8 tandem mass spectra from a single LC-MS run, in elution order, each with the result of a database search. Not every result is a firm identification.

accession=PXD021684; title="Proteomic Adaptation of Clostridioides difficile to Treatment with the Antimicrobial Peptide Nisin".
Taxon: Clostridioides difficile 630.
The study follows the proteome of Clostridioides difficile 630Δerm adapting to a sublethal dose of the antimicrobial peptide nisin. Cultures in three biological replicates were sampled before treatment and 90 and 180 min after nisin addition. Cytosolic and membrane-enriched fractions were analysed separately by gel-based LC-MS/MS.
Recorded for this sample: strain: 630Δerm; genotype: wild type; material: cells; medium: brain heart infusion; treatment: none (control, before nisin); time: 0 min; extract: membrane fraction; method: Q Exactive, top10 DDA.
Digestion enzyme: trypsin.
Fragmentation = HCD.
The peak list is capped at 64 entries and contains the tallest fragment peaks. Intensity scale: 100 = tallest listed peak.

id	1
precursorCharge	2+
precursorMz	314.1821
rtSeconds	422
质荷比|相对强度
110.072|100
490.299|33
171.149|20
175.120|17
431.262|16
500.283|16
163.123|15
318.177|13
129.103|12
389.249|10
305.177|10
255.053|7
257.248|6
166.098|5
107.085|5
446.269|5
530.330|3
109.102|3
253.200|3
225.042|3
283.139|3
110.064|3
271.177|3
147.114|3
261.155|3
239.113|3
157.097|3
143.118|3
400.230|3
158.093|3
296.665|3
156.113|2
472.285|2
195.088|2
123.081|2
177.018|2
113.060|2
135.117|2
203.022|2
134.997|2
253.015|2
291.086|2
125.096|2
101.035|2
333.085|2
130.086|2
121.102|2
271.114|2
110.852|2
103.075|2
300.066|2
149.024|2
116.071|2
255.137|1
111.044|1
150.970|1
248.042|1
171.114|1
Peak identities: -
ID: no confident match

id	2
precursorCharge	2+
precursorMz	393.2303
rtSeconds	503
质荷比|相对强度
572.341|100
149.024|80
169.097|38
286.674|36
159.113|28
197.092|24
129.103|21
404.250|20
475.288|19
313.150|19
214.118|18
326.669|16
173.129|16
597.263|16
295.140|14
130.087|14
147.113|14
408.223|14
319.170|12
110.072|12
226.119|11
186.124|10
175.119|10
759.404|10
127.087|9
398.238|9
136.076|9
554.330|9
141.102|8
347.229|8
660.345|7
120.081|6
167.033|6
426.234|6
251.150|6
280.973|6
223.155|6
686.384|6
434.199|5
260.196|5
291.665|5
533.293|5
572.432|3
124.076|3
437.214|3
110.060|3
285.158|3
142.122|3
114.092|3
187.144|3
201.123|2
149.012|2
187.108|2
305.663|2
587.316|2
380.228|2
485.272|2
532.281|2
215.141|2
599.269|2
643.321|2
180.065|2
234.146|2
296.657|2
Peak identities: 129.103 (y1-H2O), 130.087 (y1-NH3), 147.113 (y1), 186.124 (a2), 197.092 (b2-NH3), 214.118 (b2), 226.119 (int PAG), 260.196 (y2), 286.674 (y6^2), 313.150 (int PAGS), 347.229 (y3), 404.250 (y4), 426.234 (int PAGSI), 475.288 (y5), 554.330 (y6-H2O), 572.341 (y6), 686.384 (y7)
ID: VNPAGSIK, 99%
Modifications: none | Formula: C34H60N10O11 | Calculated monoisotopic mass: 784.4443 Da | Intensity explained: 46% | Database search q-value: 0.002 | Protein: Cysteine synthase (cysK, Q186F0)

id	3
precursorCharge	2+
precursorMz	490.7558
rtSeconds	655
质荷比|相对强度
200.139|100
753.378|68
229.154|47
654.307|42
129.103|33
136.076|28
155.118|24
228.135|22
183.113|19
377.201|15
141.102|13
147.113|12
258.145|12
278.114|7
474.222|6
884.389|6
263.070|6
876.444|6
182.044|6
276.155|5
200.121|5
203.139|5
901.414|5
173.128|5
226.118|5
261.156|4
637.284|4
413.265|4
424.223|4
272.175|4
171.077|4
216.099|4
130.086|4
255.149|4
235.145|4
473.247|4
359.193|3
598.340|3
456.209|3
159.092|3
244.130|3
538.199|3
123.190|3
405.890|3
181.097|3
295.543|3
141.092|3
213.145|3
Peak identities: 129.103 (y1-H2O), 130.086 (y1-NH3), 136.076 (Y immonium), 147.113 (y1), 200.139 (a2), 216.099 (int NT), 228.135 (b2), 258.145 (y2-H2O), 276.155 (y2), 278.114 (int YN), 359.193 (y3-H2O), 377.201 (y3), 474.222 (y4-NH3), 637.284 (y5-NH3), 654.307 (y5), 753.378 (y6)
ID: NIVYNTEK, 90%
Modifications: none | Formula: C43H69N11O15 | Calculated monoisotopic mass: 979.4975 Da | Intensity explained: 63% | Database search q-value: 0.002 | Protein: Anaerobic ribonucleoside triphosphate reductase (nrdD, Q18CJ6)

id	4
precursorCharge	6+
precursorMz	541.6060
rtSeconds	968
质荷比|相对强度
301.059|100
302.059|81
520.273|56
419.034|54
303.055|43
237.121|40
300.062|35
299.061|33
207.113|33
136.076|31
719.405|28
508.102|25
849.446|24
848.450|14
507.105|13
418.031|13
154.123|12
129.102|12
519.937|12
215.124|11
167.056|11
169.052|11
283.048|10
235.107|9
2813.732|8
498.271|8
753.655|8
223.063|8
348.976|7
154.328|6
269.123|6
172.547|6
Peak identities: -
ID: no confident match

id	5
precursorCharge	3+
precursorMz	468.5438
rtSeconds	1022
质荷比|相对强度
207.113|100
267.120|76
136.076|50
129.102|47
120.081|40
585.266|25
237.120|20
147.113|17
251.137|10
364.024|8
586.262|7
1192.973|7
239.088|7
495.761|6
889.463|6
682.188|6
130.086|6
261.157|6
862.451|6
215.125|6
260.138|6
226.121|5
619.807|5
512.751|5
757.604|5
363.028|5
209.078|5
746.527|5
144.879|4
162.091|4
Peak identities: -
ID: unknown

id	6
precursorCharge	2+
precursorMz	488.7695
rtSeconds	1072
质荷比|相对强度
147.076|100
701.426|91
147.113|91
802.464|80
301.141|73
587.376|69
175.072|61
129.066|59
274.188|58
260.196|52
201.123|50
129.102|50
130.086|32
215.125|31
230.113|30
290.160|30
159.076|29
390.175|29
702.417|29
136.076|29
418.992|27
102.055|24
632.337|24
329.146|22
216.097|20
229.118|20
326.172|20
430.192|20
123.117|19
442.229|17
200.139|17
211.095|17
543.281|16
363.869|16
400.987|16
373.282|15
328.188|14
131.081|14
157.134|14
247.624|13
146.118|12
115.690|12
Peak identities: 129.102 (y1-H2O), 130.086 (y1-NH3), 147.076 (a2), 147.113 (y1), 175.072 (b2), 201.123 (int DL-CO), 216.097 (int TN), 229.118 (int DL), 260.196 (y2), 328.188 (int VDL), 329.146 (int NVD), 373.282 (y3), 430.192 (int TNVD), 442.229 (int NVDL), 587.376 (y5), 701.426 (y6), 802.464 (y7)
ID: SSTNVDLIK, 95%
Modifications: none | Formula: C41H73N11O16 | Calculated monoisotopic mass: 975.5237 Da | Intensity explained: 55% | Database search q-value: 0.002 | Protein: Cell wall binding protein cwp7 (cwp7, Q183L7)

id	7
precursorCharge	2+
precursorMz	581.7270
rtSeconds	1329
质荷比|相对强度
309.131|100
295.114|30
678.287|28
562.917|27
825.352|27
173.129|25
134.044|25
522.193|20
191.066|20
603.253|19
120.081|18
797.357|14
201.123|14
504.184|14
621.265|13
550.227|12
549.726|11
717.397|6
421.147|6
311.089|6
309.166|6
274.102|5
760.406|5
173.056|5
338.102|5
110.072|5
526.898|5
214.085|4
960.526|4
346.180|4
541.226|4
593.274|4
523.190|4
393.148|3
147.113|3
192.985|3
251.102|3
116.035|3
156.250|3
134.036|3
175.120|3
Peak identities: -
ID: no confident match

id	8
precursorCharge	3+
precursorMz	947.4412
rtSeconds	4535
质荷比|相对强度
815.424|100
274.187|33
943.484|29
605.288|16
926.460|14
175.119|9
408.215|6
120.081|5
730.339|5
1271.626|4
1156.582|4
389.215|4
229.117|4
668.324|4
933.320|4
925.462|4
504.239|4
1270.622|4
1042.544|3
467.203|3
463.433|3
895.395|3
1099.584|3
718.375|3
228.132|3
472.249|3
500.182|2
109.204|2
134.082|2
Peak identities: -
ID: not identified